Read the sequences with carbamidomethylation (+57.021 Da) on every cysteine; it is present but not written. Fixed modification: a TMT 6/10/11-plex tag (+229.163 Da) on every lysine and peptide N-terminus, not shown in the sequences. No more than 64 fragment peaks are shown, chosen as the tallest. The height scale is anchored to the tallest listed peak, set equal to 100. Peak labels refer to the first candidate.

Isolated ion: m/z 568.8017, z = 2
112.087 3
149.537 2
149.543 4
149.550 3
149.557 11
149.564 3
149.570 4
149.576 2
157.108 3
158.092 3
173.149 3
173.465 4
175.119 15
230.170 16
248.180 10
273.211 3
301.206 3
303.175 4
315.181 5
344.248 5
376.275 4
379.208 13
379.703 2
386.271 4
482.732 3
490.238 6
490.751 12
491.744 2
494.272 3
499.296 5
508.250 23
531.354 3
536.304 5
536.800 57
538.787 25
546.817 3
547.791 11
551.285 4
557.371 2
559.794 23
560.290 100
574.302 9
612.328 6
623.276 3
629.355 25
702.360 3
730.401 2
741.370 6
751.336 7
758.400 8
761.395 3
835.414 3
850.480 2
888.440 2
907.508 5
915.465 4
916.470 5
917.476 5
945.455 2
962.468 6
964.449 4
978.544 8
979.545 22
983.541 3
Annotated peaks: immonium R-NH3 = 112.087, y1-H2O = 157.108, y1-NH3 = 158.092, y1 = 175.119, cleaved tag = 230.170, y3 = 379.208, b4++ = 379.703, b1 = 386.271, y4-H2O = 490.238, y4 = 508.250, precursor-H2O++ = 559.794, precursor-NH3++ = 560.290, b3-NH3 = 612.328, y5 = 623.276, b3 = 629.355, a4 = 730.401, b4-NH3 = 741.370, y6 = 751.336, b4 = 758.400, b5-NH3 = 888.440, b6-NH3 = 945.455
Peptide call: RQDEFGR - near certain
PTMs: only the fixed ones; Chemical formula: C45[13C]4H78N15[15N]O15; Calculated mass: 1135.5937 Da; Error: -4.3 ppm; Backbone bonds with an ion: 5 of 6; Measured neutral mass: 1135.589 Da; Order taken from the database: F5-G6

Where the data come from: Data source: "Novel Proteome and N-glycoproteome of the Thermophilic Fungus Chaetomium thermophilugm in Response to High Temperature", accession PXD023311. organism=Thermochaetoides thermophila. Recorded for this sample: strain: CGMCC 3.17990; material: mycelium; medium: CCM medium; time: 3 days growth; temperature: 30, 50 and 55 °C mixed in one TMT set; fraction: 8. Protease for the digest: trypsin. Instrument: Q Exactive Plus; fragmentation: HCD.